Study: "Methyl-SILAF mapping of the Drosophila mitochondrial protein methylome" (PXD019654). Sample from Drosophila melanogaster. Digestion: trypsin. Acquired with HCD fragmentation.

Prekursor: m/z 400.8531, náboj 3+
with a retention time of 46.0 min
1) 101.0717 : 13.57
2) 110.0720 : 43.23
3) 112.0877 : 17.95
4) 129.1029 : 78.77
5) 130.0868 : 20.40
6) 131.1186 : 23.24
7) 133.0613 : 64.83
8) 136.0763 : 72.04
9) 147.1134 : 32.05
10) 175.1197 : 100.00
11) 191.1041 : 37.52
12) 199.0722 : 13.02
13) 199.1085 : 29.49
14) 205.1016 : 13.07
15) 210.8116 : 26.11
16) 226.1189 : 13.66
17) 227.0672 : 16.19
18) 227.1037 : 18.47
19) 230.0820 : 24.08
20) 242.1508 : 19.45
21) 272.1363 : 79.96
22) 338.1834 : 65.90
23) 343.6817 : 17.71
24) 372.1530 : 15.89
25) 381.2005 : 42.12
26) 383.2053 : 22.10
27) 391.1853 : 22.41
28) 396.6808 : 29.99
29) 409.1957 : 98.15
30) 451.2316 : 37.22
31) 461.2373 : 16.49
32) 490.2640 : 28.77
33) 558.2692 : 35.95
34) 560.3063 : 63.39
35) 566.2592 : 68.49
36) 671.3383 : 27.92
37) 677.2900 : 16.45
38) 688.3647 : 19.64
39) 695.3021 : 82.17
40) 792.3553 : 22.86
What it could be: {"RDHPEDFER": 0.99}
PTMs: none | Precursor error: +4.6 ppm | Matched intensity: 49% | Residues the ladder does not order: R1-D2, F7-E8
Peak assignments:
175.1197 y1
409.1957 b3
695.3021 y5
272.1363 b2
566.2592 y4
110.0720 imm H
381.2005 a3
451.2316 y3
396.6808 y6^2+
199.1085 internal PE-CO
792.3553 y6
391.1853 b3-H2O
227.1037 internal PE
112.0877 imm R-NH3
677.2900 y5-H2O
226.1189 y3^2+
205.1016 b3^2+